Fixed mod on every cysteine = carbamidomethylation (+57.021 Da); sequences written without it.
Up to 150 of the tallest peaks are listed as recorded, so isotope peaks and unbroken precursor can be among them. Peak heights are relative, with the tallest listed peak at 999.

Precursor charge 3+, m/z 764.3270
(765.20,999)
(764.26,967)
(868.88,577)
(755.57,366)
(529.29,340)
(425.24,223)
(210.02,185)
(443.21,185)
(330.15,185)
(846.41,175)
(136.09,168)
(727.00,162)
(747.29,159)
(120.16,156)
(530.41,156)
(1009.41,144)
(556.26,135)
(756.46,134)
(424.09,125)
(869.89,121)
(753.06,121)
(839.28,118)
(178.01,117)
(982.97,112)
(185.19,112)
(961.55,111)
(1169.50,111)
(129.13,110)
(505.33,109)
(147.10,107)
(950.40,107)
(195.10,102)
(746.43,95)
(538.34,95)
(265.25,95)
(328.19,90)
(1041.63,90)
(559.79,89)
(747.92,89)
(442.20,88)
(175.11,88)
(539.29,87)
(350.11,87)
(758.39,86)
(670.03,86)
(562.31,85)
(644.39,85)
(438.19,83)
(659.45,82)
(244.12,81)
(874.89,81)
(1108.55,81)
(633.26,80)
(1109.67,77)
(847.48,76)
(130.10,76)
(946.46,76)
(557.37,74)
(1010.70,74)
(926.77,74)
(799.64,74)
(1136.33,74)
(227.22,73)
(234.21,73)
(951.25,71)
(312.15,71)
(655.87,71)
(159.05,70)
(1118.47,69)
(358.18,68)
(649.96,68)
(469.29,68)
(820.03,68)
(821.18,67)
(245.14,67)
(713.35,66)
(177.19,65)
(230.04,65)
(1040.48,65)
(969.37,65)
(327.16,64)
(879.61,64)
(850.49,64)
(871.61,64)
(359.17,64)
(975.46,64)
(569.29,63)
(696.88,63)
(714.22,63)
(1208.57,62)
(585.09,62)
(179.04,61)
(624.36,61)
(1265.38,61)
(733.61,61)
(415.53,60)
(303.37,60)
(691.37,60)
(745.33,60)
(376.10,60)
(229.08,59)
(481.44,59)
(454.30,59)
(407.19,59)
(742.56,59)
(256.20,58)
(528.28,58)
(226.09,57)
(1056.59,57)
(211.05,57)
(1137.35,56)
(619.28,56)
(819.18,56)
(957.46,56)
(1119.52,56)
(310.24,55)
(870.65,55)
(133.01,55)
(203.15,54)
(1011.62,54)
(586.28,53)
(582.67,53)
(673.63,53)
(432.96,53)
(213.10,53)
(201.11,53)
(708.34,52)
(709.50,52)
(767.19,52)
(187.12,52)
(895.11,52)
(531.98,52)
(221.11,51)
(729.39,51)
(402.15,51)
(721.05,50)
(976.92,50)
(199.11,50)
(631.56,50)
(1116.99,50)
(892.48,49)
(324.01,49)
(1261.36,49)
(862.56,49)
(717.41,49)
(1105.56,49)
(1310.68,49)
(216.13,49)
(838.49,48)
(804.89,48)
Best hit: NPDNDPQ(+0.98)GPWCYTTDPEKR
Est. probability: 90%
Other candidates: NPDN(+0.98)DPQGPWCYTTDPEKR 5%
Chemical formula: C97H139N27O36S; Calculated mass: 2289.9597 Da; Backbone bonds with an ion: 13 of 18; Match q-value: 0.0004; From protein: Plasminogen (PLG, P00747); Protein positions: 154-172; Protein's organism: Homo sapiens
Fragment annotation, assuming the first: 868.88 is y14++ | 755.57 is y12++ | 529.29 is y4 | 846.41 is y7 | 136.09 is immonium Y | 727.00 is y11++ | 530.41 is y4 isotope | 1009.41 is y8 | 556.26 is b5 | 839.28 is b8 | 982.97 is y16++ | 1169.50 is y9 | 195.10 is b2-NH3 | 175.11 is y1 | 644.39 is y5 | 847.48 is y7 isotope | 159.05 is immonium W | 820.03 is y13++ | 1040.48 is y17++ | 327.16 is b3 | 745.33 is y6

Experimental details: Sample source (organism): Homo sapiens. The sample: material: cerebrospinal fluid. Protease for the digest: trypsin. Spectra were acquired by HCD fragmentation; the instrument was Orbitrap Fusion Lumos. The fragment scans are low resolution (about ±0.5 m/z).